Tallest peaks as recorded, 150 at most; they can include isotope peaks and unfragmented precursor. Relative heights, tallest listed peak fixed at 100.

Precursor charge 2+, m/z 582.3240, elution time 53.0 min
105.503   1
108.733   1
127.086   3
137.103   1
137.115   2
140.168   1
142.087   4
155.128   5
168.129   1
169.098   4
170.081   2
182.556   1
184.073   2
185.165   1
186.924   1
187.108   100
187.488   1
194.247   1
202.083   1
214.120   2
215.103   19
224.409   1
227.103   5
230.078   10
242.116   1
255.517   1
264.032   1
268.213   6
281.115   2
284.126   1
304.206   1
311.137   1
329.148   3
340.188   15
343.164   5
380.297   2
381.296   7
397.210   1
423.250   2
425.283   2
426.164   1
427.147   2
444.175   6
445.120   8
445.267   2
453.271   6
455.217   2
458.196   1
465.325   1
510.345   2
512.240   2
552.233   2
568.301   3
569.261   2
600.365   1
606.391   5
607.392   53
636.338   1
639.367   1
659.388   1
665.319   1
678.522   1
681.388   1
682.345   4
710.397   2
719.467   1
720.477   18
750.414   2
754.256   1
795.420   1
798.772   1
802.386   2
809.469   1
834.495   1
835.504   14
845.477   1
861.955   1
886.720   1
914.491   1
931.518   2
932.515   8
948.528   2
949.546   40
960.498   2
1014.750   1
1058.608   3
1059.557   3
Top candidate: DVNDLPELLK[Label:13C(6)15N(2)], 0.99
PTMs: a heavy SILAC label on K10; Calculated mass: 1162.6325 Da; Precursor error: +0.8 ppm; Share of listed intensity explained: 76%; Bonds covered: 8 of 9; Protein match: Inorganic pyrophosphatase (ppa, P0A7B0); Protein's organism: Escherichia coli; Measured neutral mass: 1162.633 Da; Order taken from the database: D1-V2
Fragment matches:
155.128,y1
268.213,y2
381.296,y3
510.345,y4
607.392,y5
720.477,y6
835.504,y7
949.546,y8
215.103,b2
329.148,b3
444.175,b4
137.115,y1-18
932.515,y8-17
311.137,b3-18
426.164,b4-18
427.147,b4-17
187.108,a2
202.083,int(ND-28)
214.120,int(VN)
227.103,int(PE)
230.078,int(ND)
340.188,int(LPE)
343.164,int(NDL)
453.271,int(LPEL)
455.217,int(DLPE)

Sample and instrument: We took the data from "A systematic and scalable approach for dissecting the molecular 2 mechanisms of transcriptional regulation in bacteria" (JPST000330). The biological material was derived from Escherichia coli. Digest: trypsin. MS/MS on LTQ Orbitrap Elite, fragmentation by HCD.